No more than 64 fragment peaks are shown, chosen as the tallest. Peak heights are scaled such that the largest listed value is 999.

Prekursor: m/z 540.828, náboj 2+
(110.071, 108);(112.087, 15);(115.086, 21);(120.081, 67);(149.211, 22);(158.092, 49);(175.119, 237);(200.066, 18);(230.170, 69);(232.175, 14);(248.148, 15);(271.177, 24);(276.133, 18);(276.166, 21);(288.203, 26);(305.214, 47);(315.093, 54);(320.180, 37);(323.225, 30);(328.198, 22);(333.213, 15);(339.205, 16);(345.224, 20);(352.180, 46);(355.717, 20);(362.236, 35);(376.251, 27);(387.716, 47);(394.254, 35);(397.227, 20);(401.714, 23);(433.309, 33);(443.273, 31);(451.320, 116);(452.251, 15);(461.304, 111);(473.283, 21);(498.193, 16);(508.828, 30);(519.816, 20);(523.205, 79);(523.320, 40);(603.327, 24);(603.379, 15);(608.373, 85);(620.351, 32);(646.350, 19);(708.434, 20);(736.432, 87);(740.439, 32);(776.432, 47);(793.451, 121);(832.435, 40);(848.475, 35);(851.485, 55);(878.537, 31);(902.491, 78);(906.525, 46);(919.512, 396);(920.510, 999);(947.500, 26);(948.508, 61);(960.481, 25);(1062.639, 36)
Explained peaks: y1 = 175.119; y2 = 288.203; y3 = 345.224; y4 = 473.283; y5 = 620.351; b1 = 362.236; b2 = 461.304; b3 = 608.373; b4 = 736.432; b5 = 793.451; y1-NH3 = 158.092; y2-NH3 = 271.177; y3-NH3 = 328.198; y5-NH3 = 603.327; b5-NH3 = 776.432; a2 = 433.309; a4 = 708.434; imm. R-NH3 = 112.087; imm. F = 120.081; whole tag = 305.214
What it could be: {"(+304.21)-GVFQGLR": "99%"}
Chemical formula: C43[13C]7H82N12[15N]2O12
Intensity explained: 28%
Cleavages seen: 6 of 6
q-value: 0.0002
Protein: Platelet glycoprotein V (Gp5, O08742)
Organism: Mus musculus
Measured neutral mass: 1079.641 Da
Order not fixed by the main ion series: none

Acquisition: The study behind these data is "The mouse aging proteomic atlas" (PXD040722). The sample was obtained from Mus musculus. Sample conditions: strain: C57BL/6J; genotype: wild type; mixed in run: ages 6, 15, 24 and 30 months. The digesting enzyme was trypsin. Which instrument? Orbitrap Fusion Lumos.